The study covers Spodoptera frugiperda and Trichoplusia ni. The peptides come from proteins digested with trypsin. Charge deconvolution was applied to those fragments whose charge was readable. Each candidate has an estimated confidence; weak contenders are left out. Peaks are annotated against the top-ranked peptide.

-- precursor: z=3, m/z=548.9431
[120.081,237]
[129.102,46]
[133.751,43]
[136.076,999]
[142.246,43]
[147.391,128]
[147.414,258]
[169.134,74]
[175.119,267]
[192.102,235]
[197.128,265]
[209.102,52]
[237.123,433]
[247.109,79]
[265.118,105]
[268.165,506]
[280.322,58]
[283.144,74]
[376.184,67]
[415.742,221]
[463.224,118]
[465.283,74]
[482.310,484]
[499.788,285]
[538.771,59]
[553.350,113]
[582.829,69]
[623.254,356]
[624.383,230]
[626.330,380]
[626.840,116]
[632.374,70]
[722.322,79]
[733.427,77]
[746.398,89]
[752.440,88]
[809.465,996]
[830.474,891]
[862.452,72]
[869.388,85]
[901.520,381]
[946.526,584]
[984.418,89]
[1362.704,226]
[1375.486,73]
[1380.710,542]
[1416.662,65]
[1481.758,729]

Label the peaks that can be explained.
* 175.119 = y1
* 482.310 = y4
* 553.350 = y5
* 624.383 = y6
* 752.440 = y7
* 809.465 = y8
* 946.526 = y9
* 626.330 = y12 2+
* 1380.710 = y13
* 1481.758 = y14
* 265.118 = b2
* 465.283 = y4-NH3
* 1362.704 = y13-H2O
* 247.109 = b2-H2O
* 237.123 = a2
* 120.081 = F immonium
* 136.076 = Y immonium

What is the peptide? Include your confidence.
YTESAFHGQAAPPIR - firm

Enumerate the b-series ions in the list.
b2.

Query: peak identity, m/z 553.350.
You are looking at y5 at m/z 553.350, which corresponds to the last 5 residues (APPIR), charge 1+.

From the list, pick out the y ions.
y1, y4, y5, y6, y7, y8, y9, y12, y13 and y14.

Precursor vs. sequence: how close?
The theoretical value, m/z 548.9425, yields a relative error of +1.1 ppm.